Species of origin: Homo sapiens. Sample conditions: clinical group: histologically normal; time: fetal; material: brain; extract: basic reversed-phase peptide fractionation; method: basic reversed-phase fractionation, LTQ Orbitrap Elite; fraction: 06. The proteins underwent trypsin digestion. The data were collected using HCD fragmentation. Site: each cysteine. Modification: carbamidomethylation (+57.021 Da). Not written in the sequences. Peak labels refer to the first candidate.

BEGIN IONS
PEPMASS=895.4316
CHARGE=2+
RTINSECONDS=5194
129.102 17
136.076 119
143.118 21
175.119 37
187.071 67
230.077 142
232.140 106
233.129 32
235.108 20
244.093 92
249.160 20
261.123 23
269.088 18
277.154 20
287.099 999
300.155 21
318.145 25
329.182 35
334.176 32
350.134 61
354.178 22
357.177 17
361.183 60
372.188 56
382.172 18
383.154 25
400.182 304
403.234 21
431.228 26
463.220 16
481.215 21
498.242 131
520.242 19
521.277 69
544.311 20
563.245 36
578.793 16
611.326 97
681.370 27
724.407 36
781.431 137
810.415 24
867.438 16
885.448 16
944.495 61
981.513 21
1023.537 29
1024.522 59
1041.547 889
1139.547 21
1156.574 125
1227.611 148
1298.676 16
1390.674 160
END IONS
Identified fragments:
mz,ion
287.099,b3
1041.547,y9
400.182,b4
1390.674,y12
1227.611,y11
230.077,b2
781.431,y7
498.242,y4
1156.574,y10
136.076,Imm-Y
232.140,y2
611.326,y5
521.277,y9^2
187.071,int. EG
350.134,int. YAD
944.495,y8
361.183,y3
1024.522,y9-NH3
372.188,a4
175.119,y1
724.407,y6
563.245,b5
334.176,int. GLY
233.129,int. PY-CO
1023.537,y9-H2O
681.370,int. PYGLLH
431.228,int. PYGL
318.145,int. PYG
261.123,int. PY
300.155,int. EGL
481.215,y4-NH3
1139.547,y10-NH3
249.160,int. LY-CO
544.311,int. PYGLL
235.108,int. YA
277.154,int. LY
269.088,b3-H2O
382.172,b4-H2O
463.220,int. EGLY
578.793,y10^2
Possible peptides:
1) (+43.01)-GEGLYADPYGLLHEGR, high
PTMs: carbamylation on the N-terminus
Elemental formula: C79H116N22O26
Mass error: +3.1 ppm
From protein: SRC kinase signaling inhibitor 1 (SRCIN1, Q9C0H9)
Protein's organism: Homo sapiens